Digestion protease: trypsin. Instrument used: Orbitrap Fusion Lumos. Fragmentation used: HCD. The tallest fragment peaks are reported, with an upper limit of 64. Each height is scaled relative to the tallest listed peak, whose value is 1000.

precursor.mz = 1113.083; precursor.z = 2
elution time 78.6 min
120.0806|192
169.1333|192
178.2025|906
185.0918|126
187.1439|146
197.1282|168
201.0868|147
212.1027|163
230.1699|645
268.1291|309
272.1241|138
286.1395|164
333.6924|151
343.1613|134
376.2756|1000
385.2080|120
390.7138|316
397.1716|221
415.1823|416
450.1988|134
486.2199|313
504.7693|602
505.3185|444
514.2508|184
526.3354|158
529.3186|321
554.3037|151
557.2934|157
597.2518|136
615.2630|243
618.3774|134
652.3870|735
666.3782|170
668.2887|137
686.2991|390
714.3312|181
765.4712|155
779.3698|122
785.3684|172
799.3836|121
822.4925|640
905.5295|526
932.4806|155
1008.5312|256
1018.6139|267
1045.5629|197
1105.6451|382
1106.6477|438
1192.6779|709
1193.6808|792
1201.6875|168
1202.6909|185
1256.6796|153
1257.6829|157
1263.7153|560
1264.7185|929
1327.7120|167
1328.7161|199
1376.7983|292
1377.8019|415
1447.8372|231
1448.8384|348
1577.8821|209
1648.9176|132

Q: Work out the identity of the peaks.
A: 376.2756 y1 +K[TMT6plex] | 505.3185 y2 +E | 652.3870 y3 +F | 765.4712 y4 +L | 822.4925 y5 +G | 1256.6796 y9 | 1327.7120 y10 +A | 197.1282 b2 +VP | 385.2080 b4 +ST | 514.2508 b5 +E | 714.3312 b7 +AE | 785.3684 b8 +A | 905.5295 y6-CH4SO | 1018.6139 y7-CH4SO | 1105.6451 y8-CH4SO | 1192.6779 y9-CH4SO | 1263.7153 y10-CH4SO | 1376.7983 y11-CH4SO | 1447.8372 y12-CH4SO | 169.1333 a2 | 268.1291 int PST-H2O | 272.1241 int AEA | 286.1395 int PST | 415.1823 int PSTE | 486.2199 int PSTEA | 615.2630 int PSTEAE | 120.0806 F immonium | 230.1699 tag ion | 1106.6477 y8-CH4SO isotope | 1193.6808 y9-CH4SO isotope | 1257.6829 y9 isotope | 1328.7161 y10 isotope | 1377.8019 y11-CH4SO isotope | 1448.8384 y12-CH4SO isotope

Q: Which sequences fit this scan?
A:
#1 VPSTEAEALASSLM[Oxidation]GLFEK[TMT6plex]	0.99

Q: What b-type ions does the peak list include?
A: b2, b4, b5, b7 and b8.

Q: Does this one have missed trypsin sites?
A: Missed sites: 0.

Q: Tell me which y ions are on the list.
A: y1, y2, y3, y4, y5, y9 and y10.